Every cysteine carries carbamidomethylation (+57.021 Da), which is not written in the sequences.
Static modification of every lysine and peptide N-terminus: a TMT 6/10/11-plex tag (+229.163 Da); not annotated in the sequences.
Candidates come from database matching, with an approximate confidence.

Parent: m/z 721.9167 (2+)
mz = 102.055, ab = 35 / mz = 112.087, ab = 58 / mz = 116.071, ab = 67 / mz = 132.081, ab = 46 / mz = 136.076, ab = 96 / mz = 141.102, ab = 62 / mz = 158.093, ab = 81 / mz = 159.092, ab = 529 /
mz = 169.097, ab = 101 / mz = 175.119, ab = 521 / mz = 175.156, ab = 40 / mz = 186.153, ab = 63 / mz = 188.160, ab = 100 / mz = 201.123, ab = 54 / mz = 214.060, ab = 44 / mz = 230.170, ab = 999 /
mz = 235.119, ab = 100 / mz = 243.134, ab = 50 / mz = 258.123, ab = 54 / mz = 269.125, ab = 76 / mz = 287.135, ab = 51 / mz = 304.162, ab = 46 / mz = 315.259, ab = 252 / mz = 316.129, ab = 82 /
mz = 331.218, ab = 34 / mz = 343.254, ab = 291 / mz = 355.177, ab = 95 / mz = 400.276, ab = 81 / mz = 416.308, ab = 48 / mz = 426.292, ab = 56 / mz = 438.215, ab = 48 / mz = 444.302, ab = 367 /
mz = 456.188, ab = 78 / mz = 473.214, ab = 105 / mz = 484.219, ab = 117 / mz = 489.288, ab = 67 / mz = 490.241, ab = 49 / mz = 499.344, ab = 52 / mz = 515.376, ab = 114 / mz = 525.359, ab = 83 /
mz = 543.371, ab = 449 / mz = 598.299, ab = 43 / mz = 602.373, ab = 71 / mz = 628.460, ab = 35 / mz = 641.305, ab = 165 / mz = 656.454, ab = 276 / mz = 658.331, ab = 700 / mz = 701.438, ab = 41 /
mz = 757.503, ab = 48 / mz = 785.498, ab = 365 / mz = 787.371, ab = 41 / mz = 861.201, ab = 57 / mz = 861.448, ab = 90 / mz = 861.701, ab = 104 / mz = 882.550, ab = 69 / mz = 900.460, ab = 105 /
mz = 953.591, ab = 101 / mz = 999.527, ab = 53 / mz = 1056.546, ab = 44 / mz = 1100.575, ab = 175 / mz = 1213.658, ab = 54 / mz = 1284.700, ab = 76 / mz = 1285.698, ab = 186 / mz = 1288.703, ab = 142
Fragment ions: 175.12 = y1+ +R | 304.16 = y2+ +E | 490.24 = y3+ +W | 658.33 = y5+ +PA | 787.37 = y6+ +E | 900.46 = y7+ +I | 999.53 = y8+ +V | 1100.58 = y9+ +T | 343.25 = b1+ +L | 444.30 = b2+ +T | 543.37 = b3+ +V | 656.45 = b4+ +I | 785.50 = b5+ +E | 882.55 = b6+ +P | 953.59 = b7+ +A | 158.09 = y1-NH3+ | 287.14 = y2-NH3+ | 473.21 = y3-NH3+ | 641.31 = y5-NH3+ | 426.29 = b2-H2O+ | 525.36 = b3-H2O+ | 315.26 = a1+ | 416.31 = a2+ | 515.38 = a3+ | 628.46 = a4+ | 757.50 = a5+ | 141.10 = int. PA-CO | 169.10 = int. PA | 201.12 = int. TV | 243.13 = int. IE | 258.12 = int. AW | 316.13 = int. WE | 355.18 = int. PAW | 484.22 = int. EPAW | 102.06 = imm. E | 112.09 = imm. R-NH3 | 159.09 = imm. W | 230.17 = whole tag
ID: LTVIEPAWER
P(correct): 0.99
Modifications: only the fixed ones | Chemical formula: C64[13C]4H108N15[15N]O18 | Cleavages seen: 9 of 9 | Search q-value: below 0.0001 | Protein match: Titin (Ttn, A2ASS6) | Location: 9628-9637 | Measured neutral mass: 1441.819 Da | Stretches of unproven order: none

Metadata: The biological source of the sample is Mus musculus. The sample: material: skeletal muscle. Protein cleavage by trypsin. Spectra from Q Exactive HF.